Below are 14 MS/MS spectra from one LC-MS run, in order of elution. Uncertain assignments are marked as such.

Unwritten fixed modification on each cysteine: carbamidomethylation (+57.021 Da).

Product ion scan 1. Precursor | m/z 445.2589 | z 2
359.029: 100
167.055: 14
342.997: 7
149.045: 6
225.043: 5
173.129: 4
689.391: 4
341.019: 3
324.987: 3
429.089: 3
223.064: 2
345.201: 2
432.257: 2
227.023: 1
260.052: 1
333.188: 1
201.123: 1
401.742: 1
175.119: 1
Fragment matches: y1 +R (175.119) | y3 +GT (333.188)
Assignment: GISVLSGTR [90%]

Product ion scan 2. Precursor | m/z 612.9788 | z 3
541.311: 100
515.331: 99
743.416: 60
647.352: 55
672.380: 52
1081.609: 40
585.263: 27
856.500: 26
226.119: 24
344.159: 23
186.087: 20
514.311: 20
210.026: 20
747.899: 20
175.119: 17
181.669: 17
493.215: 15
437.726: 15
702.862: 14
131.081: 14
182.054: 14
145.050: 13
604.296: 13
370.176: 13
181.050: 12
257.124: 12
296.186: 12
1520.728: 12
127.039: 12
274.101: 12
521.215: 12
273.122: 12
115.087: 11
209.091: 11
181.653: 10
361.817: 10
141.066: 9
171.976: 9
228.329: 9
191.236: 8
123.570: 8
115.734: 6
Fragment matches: y5 (514.311) | y7 +GT (672.380) | y8 +A (743.416) | y9 +L (856.500) | y11 +PQ (1081.609) | y11++ (541.311) | y13++ +PD (647.352) | b3 +SAN (273.122) | b4 +A (344.159) | y14-H2O++ (702.862) | b2-H2O (141.066) | a2 (131.081) | internal AN (186.087) | internal PQ (226.119) | internal ANA (257.124)
Assignment: SANAAEPDPQLAGTGGRPK [90%]

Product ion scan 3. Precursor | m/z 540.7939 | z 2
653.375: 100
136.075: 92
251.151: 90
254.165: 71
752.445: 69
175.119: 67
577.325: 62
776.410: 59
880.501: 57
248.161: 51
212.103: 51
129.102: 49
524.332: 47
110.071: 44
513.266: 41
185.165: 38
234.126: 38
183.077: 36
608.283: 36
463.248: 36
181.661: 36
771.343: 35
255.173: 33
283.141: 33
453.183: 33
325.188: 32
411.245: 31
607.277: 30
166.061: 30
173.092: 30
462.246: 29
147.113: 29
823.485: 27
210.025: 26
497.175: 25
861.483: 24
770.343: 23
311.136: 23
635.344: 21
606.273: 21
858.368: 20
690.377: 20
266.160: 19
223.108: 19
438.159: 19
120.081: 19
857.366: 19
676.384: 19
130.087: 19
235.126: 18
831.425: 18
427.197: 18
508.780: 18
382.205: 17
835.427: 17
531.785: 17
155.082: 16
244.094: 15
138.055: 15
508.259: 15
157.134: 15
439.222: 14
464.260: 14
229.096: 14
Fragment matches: y1 +R (175.119) | y3 +HV (411.245) | y4 +L (524.332) | y5 +E (653.375) | y6 +V (752.445) | y7 +A (823.485) | y8 +G (880.501) | b2-H2O (183.077) | b4-H2O (311.136) | a2 (173.092) | precursor-H2O++ (531.785) | imm. H (110.071)
Assignment: EAGAVELHVR [99%]

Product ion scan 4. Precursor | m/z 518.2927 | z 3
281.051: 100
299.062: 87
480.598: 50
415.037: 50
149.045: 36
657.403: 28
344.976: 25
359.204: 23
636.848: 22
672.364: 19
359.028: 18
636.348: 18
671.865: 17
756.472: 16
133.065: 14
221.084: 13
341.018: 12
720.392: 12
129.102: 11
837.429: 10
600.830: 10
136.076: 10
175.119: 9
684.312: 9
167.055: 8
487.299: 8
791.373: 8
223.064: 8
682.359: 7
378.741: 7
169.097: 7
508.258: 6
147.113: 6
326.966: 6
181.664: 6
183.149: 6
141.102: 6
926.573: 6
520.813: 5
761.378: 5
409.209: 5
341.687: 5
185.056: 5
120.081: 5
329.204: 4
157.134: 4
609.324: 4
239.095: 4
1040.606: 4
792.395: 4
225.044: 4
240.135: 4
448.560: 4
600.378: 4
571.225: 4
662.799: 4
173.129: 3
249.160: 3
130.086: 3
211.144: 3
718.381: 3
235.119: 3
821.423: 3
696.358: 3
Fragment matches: y1 +R (175.119) | y3 +PS (359.204) | y4 +K (487.299) | y5 +L (600.378) | y6 +G (657.403) | y6++ (329.204) | y7 +V (756.472) | y7++ (378.741) | y9 +GL (926.573) | y10++ +N (520.813) | y11++ +C (600.830) | y12++ +A (636.348) | y13++ +A (671.865) | y14++ +P (720.392) | y14+++ (480.598) | b2 +IP (211.144) | b7 (684.312) | a2 (183.149) | internal PAA (240.135) | internal PAACNG (571.225) | y12++ 13C (636.848) | y13++ 13C (672.364)
Assignment: IPAACNGLVGLKPSR [99%]

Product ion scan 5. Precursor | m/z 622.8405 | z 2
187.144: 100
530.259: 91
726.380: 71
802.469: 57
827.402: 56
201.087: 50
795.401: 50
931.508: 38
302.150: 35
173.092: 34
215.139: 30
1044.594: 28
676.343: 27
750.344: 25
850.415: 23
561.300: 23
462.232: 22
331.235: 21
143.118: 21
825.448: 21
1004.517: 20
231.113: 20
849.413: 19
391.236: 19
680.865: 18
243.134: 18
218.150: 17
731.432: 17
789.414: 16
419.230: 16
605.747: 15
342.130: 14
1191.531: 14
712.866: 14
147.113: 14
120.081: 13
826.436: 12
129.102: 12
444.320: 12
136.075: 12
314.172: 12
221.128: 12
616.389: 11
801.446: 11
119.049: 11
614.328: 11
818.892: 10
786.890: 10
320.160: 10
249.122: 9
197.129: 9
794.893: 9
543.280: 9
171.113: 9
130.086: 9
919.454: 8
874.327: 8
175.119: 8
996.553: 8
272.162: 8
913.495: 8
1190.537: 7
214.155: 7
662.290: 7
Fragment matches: y1 +K (147.113) | y3 +AI (331.235) | y4 +I (444.320) | y7 +DTA (731.432) | y8 +A (802.469) | y9 +E (931.508) | y10 +L (1044.594) | b2 +AE (201.087) | b3 +L (314.172) | y1-H2O (129.102) | y1-NH3 (130.086) | y9-H2O (913.495) | a2 (173.092) | precursor-NH3++ (614.328)
Assignment: AELEADTAIAIK [99%]
Likely also present: YLSRDDVPEDIVASER, 3+, precursor 621.97. Ions: y1 (175.119) | y4 (462.232) | y5 (561.300) | b6 (750.344) | y7 (789.414) | b7 (849.413) | b10 (1190.537)

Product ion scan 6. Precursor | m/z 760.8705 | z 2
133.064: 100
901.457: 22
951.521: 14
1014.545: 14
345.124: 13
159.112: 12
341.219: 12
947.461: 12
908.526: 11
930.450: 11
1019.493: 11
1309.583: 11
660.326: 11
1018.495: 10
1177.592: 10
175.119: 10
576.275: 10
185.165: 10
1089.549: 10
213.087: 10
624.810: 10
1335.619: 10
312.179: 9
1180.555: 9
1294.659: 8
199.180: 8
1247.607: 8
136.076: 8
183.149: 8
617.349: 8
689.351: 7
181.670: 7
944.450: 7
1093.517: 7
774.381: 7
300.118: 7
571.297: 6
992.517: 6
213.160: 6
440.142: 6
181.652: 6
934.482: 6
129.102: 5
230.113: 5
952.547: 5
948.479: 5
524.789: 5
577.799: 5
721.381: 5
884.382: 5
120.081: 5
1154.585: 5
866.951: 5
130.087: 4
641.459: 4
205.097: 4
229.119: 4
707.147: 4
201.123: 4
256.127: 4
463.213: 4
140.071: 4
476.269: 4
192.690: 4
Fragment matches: y1 +R (175.119) | y6 (660.326) | y8 +WT (947.461) | y9 +A (1018.495) | y10 +A (1089.549) | y12 +AS (1247.607) | b3-H2O (256.127) | y9 13C (1019.493)
Assignment: SSVASAAWTGELADR [90%]
Likely also present: IVESYDLMNAGGPR, 2+, precursor 761.37. Ions: b2 (213.160) | y6 (571.297) | y9 (930.450) | y10 (1093.517) | y12 (1309.583)

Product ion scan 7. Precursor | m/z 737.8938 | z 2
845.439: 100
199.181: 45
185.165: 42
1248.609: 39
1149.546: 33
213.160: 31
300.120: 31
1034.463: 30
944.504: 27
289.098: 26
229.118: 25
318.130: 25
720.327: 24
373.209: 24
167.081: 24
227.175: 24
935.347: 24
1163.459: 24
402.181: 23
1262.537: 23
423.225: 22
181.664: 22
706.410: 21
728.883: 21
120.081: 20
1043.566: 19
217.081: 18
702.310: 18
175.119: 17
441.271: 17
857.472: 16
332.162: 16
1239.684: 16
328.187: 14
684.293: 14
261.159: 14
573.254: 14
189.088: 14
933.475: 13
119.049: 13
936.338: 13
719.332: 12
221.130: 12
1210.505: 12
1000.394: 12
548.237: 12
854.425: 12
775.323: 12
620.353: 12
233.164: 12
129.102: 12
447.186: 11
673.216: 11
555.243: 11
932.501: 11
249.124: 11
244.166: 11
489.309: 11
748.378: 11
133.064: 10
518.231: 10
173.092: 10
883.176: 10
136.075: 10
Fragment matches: y3 +PEK (373.209) | y10 (1149.546) | y11 +V (1248.609) | b2 +LI (227.175) | b4 +VD (441.271) | y1-H2O (129.102) | a2 (199.181) | precursor-H2O++ (728.883) | imm. Y (136.075)
Assignment: LIVDGAEYQLPEK [90%]

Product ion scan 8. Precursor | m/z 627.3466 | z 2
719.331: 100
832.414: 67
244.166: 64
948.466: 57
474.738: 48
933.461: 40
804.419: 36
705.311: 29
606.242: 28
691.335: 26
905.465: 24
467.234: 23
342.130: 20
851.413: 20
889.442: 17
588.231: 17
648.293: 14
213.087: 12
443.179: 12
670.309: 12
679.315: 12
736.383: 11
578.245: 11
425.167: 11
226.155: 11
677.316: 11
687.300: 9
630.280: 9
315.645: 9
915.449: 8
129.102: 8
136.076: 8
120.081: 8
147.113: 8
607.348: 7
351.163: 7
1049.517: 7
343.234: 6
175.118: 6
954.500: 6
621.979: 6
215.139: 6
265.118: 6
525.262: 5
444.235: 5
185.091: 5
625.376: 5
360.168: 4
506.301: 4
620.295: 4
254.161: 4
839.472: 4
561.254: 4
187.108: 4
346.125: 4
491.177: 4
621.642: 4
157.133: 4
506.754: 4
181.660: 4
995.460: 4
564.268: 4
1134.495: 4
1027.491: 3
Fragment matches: y1 +R (175.118) | y5 (625.376) | y7 +DV (839.472) | y8 +D (954.500) | b2 +VS (187.108)
Assignment: VSIDDVLIHSR [90%]

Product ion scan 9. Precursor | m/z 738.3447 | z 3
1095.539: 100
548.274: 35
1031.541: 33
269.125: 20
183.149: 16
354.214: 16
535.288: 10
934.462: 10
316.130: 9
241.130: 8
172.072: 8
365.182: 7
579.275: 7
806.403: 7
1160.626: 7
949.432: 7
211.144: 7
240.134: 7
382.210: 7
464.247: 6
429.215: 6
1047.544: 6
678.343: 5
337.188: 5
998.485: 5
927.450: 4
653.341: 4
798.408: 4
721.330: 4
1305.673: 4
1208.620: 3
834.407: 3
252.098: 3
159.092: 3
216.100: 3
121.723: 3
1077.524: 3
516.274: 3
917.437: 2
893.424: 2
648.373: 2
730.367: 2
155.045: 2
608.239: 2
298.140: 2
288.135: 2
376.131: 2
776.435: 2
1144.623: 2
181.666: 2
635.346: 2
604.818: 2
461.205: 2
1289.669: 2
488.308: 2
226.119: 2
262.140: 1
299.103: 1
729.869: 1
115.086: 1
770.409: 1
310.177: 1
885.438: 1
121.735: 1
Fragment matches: y2 +YK (310.177) | y4 +PQ (535.288) | y5 +I (648.373) | y6 +Q (776.435) | b2 +SQ (216.100) | b3 +C (376.131)
Assignment: SQCPFSTADSENLQIPQYK [90%]
Likely also present: GNPLPAEYM[+15.9949]LLDK, 2+, precursor 738.87. Ions: b2 (172.072) | y2 (262.140) | b3 (269.125) | b4 (382.210) | y4 (488.308) | y5 (635.346) | y6 (798.408) | y7 (927.450) | y8 (998.485) | y9 (1095.539) | y10 (1208.620) | y11 (1305.673)

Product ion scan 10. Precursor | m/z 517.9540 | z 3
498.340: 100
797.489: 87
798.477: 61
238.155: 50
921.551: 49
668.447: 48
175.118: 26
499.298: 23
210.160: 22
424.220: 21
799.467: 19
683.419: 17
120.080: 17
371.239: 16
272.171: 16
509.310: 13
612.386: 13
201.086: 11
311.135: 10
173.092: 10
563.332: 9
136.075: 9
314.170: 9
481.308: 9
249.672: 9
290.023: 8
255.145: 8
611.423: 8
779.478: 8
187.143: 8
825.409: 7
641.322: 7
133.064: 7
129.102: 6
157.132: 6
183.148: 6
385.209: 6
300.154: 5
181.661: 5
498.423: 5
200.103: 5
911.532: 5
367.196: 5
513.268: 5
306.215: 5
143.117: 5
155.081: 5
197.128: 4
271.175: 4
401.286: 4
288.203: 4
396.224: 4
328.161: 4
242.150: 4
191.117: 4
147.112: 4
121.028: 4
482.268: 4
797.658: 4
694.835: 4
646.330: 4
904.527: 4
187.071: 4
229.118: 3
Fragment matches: y1 +R (175.118) | y2 +P (272.171) | y3 +V (371.239) | y4 +Q (499.298) | y5 +L (612.386) | y6 +A (683.419) | y8 +LD (911.532) | b2 +AE (201.086) | b3 +I (314.170) | b4 +A (385.209) | b5 +Q (513.268) | b6 +Q (641.322) | y2-NH3 (255.145) | y4-NH3 (482.268) | b4-H2O (367.196) | a2 (173.092) | internal LDA (300.154) | internal AQQ (328.161)
Assignment: AEIAQQLDALQVPR [99%]

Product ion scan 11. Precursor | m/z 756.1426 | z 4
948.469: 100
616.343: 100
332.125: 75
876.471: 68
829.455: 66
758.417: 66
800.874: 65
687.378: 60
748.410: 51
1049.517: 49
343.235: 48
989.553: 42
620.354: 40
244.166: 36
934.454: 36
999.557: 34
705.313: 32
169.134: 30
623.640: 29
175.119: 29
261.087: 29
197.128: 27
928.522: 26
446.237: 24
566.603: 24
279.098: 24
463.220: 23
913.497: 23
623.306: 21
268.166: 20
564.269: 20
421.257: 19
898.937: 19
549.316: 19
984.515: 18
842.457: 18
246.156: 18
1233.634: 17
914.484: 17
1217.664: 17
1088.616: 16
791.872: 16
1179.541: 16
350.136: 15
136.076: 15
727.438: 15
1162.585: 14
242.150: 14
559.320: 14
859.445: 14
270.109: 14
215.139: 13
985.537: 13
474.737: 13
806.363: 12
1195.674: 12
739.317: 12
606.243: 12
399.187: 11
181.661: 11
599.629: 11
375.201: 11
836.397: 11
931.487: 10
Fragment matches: y3 +PVK (343.235) | y7 (727.438) | y8 +D (842.457) | y9 +A (913.497) | y11++ +LA (549.316) | imm. Y (136.076)
Assignment: VSELPAGHGLNVNTLSYGDLAADGVIDPVK [60%]

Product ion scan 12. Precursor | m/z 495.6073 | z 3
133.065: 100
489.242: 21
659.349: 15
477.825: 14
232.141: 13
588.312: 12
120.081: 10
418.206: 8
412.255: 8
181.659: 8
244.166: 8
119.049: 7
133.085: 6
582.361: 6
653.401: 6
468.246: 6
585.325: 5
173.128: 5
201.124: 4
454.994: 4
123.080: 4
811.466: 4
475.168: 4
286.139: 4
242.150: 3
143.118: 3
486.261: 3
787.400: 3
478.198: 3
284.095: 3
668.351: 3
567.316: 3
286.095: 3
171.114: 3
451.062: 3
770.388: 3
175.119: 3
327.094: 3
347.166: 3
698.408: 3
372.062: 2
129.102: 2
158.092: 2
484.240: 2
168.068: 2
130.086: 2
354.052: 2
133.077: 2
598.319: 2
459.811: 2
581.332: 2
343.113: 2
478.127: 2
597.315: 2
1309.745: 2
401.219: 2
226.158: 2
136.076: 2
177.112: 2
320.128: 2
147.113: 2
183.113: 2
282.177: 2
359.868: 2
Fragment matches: y1 +R (175.119) | y2 +G (232.141) | y3 +D (347.166) | y4 +A (418.206) | y5 +A (489.242) | y6 +V (588.312) | y7 +A (659.349) | y8 +Q (787.400) | b2 +VT (201.124) | b6 (585.325) | b7 +L (698.408) | y1-NH3 (158.092) | y8-NH3 (770.388) | b2-H2O (183.113) | b6-H2O (567.316) | a2 (173.128) | internal AVA (242.150) | internal DGL (286.139) | internal GLLQ (412.255)
Assignment: VTVDGLLQAVAADGR [99%]

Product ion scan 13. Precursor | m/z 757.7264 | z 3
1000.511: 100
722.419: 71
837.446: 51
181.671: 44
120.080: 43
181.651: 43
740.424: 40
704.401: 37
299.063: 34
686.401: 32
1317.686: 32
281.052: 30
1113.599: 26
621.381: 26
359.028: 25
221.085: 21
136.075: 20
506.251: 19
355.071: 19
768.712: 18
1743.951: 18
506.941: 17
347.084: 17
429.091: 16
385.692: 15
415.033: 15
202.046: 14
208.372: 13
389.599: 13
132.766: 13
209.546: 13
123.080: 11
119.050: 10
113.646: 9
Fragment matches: y5 (621.381) | y6 +T (722.419) | y7 +D (837.446) | y8 +Y (1000.511) | y9 +L (1113.599) | y11 +GF (1317.686) | y6-H2O (704.401) | imm. F (120.080) | imm. Y (136.075)
Assignment: QVELADNALGFLYDTGLYLR [90%]

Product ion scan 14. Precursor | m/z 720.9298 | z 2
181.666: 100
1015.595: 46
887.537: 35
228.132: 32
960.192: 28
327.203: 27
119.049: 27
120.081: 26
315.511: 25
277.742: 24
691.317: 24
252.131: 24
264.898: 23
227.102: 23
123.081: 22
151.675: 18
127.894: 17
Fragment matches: y8 (887.537) | y9 +Q (1015.595) | b2 +IN (228.132) | b3 +V (327.203)
Assignment: INVVQALSNLLTR [90%]

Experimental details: The sample material stems from Mycobacterium tuberculosis H37Rv. Proteolysis: trypsin. Measurements were performed with Orbitrap Eclipse as the instrument.